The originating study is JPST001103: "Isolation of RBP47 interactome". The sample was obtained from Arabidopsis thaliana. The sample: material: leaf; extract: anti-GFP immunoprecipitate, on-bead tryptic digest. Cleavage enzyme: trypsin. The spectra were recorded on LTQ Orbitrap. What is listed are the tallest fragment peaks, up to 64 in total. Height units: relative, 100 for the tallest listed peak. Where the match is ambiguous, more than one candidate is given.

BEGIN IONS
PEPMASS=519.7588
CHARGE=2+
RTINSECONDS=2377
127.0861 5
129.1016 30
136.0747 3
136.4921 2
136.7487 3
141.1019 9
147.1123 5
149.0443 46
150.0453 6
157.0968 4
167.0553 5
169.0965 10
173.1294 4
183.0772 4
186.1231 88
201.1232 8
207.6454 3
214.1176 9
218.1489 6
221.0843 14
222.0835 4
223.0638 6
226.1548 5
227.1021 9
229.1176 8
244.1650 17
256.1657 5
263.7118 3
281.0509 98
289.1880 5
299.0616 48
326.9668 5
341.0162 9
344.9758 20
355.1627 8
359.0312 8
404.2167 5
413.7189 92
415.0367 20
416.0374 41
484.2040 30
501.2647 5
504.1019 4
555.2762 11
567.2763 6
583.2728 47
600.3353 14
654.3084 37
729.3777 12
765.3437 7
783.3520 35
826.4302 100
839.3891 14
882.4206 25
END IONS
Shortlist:
* GVVESYDAAK (0.99)
Chemical formula: C45H71N11O17
Calculated mass: 1037.5029 Da
Mass error: +0.1 ppm
Intensity explained: 18%
Backbone bonds with an ion: 8 of 9
Observed mass: 1037.503 Da
Marked peaks: 129.1016 a2, 136.0747 imm Y, 147.1123 y1, 157.0968 b2, 201.1232 y2-NH3, 218.1489 y2, 256.1657 b3, 289.1880 y3, 404.2167 y4, 567.2763 y5, 654.3084 y6, 765.3437 y7-H2O, 783.3520 y7, 882.4206 y8